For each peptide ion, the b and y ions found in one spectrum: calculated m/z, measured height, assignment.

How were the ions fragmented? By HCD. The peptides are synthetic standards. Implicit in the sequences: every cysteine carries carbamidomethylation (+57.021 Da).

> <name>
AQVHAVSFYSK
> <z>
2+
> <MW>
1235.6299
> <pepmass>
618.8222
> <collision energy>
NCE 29
# MZ|Int.|label
147.113|549|y1
200.103|999|b2
234.145|411|y2
299.171|218|b3
397.208|117|y3
436.230|287|b4
469.740|748|y8^2+
507.267|179|b5
519.274|521|y9^2+
544.277|141|y4
545.769|132|b10^2+
606.336|144|b6
631.309|302|y5
730.377|327|y6
801.414|594|y7
938.473|577|y8
1003.500|189|b9
1037.542|406|y9
END

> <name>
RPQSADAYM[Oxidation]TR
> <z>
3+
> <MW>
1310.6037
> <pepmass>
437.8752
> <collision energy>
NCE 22
# MZ|Int.|label
175.119|37|y1
191.614|38|b3^2+
212.105|40|y3^2+
235.130|68|b4^2+
254.161|347|b2
270.648|103|b5^2+
276.167|268|y2
293.636|348|y4^2+
328.162|254|b6^2+
329.155|234|y5^2+
363.680|191|b7^2+
382.220|210|b3
386.668|108|y6^2+
423.202|999|y3
445.212|63|b8^2+
465.703|7|y8^2+
469.252|380|b4
518.729|39|b9^2+
529.732|7|y9^2+
540.289|320|b5
569.253|10|b10^2+
586.265|855|y4
655.316|697|b6
657.302|409|y5
726.353|491|b7
772.329|552|y6
843.367|26|y7
889.416|59|b8
930.399|16|y8
END

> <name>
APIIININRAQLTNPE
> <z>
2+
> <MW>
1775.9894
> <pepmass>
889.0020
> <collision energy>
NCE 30
# MZ|Int.|label
148.060|15|y1
169.097|145|b2
245.113|999|y2
282.181|281|b3
359.156|110|y3
395.265|206|b4
460.204|13|y4
503.314|7|b9^2+
508.349|53|b5
538.832|6|b10^2+
573.288|9|y5
602.862|75|b11^2+
622.392|35|b6
659.404|32|b12^2+
709.928|18|b13^2+
735.476|18|b7
766.949|19|b14^2+
849.519|4|b8
928.485|11|y8
1005.620|25|b9
1042.528|52|y9
1076.657|28|b10
1155.612|35|y10
1204.716|59|b11
1269.655|115|y11
1317.800|48|b12
1382.739|107|y12
1418.848|56|b13
1495.823|41|y13
1532.891|139|b14
1608.907|12|y14
END

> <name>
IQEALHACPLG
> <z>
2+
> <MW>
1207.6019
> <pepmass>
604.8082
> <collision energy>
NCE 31
# MZ|Int.|label
189.123|87|y2
242.150|836|b2
286.176|999|y3
346.690|27|b6^2+
371.193|167|b3
382.208|34|b7^2+
442.230|119|b4
446.207|223|y4
462.224|451|b8^2+
510.750|108|b9^2+
517.244|26|y5
548.266|21|y10^2+
555.314|43|b5
567.292|13|b10^2+
654.303|344|y6
692.373|169|b6
763.410|259|b7
767.387|102|y7
838.424|168|y8
923.440|798|b8
967.467|649|y9
1020.493|37|b9
1095.525|160|y10
END

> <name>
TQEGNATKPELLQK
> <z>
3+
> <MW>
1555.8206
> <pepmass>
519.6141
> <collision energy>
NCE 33
# MZ|Int.|label
147.113|728|y1
230.114|576|b2
275.171|196|y2
359.156|126|b3
364.221|211|y6^2+
428.269|91|y7^2+
501.340|113|y4
514.311|114|y9^2+
571.332|139|y10^2+
599.843|483|y11^2+
664.364|999|y12^2+
727.435|896|y6
END

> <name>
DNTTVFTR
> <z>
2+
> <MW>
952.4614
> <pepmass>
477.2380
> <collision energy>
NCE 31
# MZ|Int.|label
175.119|206|y1
230.077|537|b2
276.167|186|y2
331.125|82|b3
423.235|912|y3
522.303|979|y4
623.351|999|y5
724.399|790|y6
838.442|35|y7
END

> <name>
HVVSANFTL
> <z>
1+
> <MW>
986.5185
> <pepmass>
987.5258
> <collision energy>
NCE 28
# MZ|Int.|label
237.135|694|b2
336.203|834|b3
423.235|206|b4
494.272|280|b5
608.315|510|b6
751.398|195|y7
755.383|999|b7
856.431|476|b8
END

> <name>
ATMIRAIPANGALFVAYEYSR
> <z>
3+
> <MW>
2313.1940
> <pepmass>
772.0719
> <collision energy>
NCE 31
# MZ|Int.|label
173.092|54|b2
175.119|146|y1
262.151|76|y2
425.214|234|y3
427.749|37|b8^2+
520.289|43|b10^2+
548.800|701|b11^2+
554.257|161|y4
573.318|28|b5
584.319|351|b12^2+
640.861|98|b13^2+
644.355|67|b6
714.395|37|b14^2+
717.320|618|y5
757.439|698|b7
788.357|999|y6
887.426|751|y7
925.529|165|b9
949.500|38|y17^2+
1034.494|697|y8
1039.572|43|b10
1071.562|27|y19^2+
1096.593|110|b11
1147.578|246|y9
1167.630|509|b12
1218.615|39|y10
1275.637|38|y11
1280.714|186|b13
1389.680|29|y12
1427.783|23|b14
END

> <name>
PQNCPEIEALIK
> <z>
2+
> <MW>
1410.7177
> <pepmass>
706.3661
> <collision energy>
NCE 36
# MZ|Int.|label
147.113|497|y1
226.119|999|b2
260.197|348|y2
340.162|265|b3
373.281|131|y3
444.318|360|y4
456.774|80|y8^2+
500.192|392|b4
573.361|241|y5
597.245|62|b5
686.445|177|y6
726.288|382|b6
815.487|87|y7
839.372|209|b7
912.540|738|y8
968.414|159|b8
1039.451|225|b9
1072.571|169|y9
1152.535|24|b10
1186.614|254|y10
END

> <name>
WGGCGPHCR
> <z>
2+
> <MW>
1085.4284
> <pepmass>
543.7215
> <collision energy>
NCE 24
# MZ|Int.|label
175.119|111|y1
244.108|100|b2
301.130|146|b3
335.150|566|y2
422.171|999|y7^2+
450.682|659|y8^2+
461.160|141|b4
569.261|131|y4
626.283|623|y5
752.293|143|b7
843.335|439|y7
900.356|733|y8
END

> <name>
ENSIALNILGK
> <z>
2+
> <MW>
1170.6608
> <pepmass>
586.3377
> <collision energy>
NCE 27
# MZ|Int.|label
147.113|18|y1
204.134|168|y2
244.093|110|b2
317.218|105|y3
331.125|106|b3
421.279|15|y8^2+
430.302|47|y4
444.209|14|b4
464.795|8|y9^2+
515.246|9|b5
544.345|174|y5
628.330|4|b6
657.429|340|y6
728.466|999|y7
841.551|163|y8
855.457|9|b8
928.583|253|y9
968.541|3|b9
1042.625|5|y10
END

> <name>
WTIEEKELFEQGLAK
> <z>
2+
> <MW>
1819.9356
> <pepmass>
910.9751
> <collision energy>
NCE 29
# MZ|Int.|label
147.113|300|y1
218.150|704|y2
288.134|829|b2
331.234|127|y3
388.255|545|y4
401.218|56|b3
516.314|422|y5
530.261|338|b4
581.827|53|y10^2+
645.357|416|y6
646.348|217|y11^2+
659.304|245|b5
710.870|195|y12^2+
745.862|183|b12^2+
767.412|823|y13^2+
787.398|142|b6
792.425|698|y7
817.935|610|y14^2+
905.509|679|y8
916.441|300|b7
1029.525|289|b8
1034.552|999|y9
1162.647|780|y10
1176.594|160|b9
1291.689|513|y11
1305.636|161|b10
1420.732|603|y12
1433.695|44|b11
1490.716|50|b12
1533.816|247|y13
1603.800|53|b13
1634.864|43|y14
END

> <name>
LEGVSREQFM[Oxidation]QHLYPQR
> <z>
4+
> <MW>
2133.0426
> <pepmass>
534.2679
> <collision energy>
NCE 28
# MZ|Int.|label
175.119|14|y1
243.134|129|b2
282.150|1|y4^2+
300.155|13|b3
400.230|41|y3
407.222|17|y6^2+
471.251|2|y7^2+
544.769|6|y8^2+
550.272|7|y12^3+
563.294|63|y4
579.283|55|y13^3+
612.305|24|y14^3+
618.303|9|y9^2+
631.313|999|y15^3+
653.984|11|b16^3+
674.327|411|y16^3+
676.378|50|y5
682.332|2|y10^2+
729.843|9|b12^2+
746.854|17|y11^2+
786.385|2|b13^2+
813.437|14|y6
868.420|6|y13^2+
941.495|5|y7
END

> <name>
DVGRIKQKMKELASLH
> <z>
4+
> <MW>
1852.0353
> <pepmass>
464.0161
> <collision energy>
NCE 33
# MZ|Int.|label
156.077|999|y1
214.616|5|b4^2+
215.103|68|b2
269.161|76|y2
270.661|11|y5^2+
356.193|104|y3
395.569|13|b10^3+
399.229|45|y7^2+
399.235|45|b7^2+
427.230|212|y4
428.225|67|b4
438.583|42|b11^3+
463.283|14|b8^2+
476.278|43|b12^3+
499.957|16|b13^3+
527.980|10|y13^3+
528.797|60|y9^2+
528.803|60|b9^2+
528.968|14|b14^3+
540.314|99|y5
541.309|183|b5
546.987|615|y14^3+
566.663|8|b15^3+
580.010|46|y15^3+
592.850|47|b10^2+
657.372|40|b11^2+
669.357|63|y6
713.914|16|b12^2+
792.948|32|b14^2+
797.452|35|y7
797.463|35|b7
925.558|7|b8
928.492|9|y8
END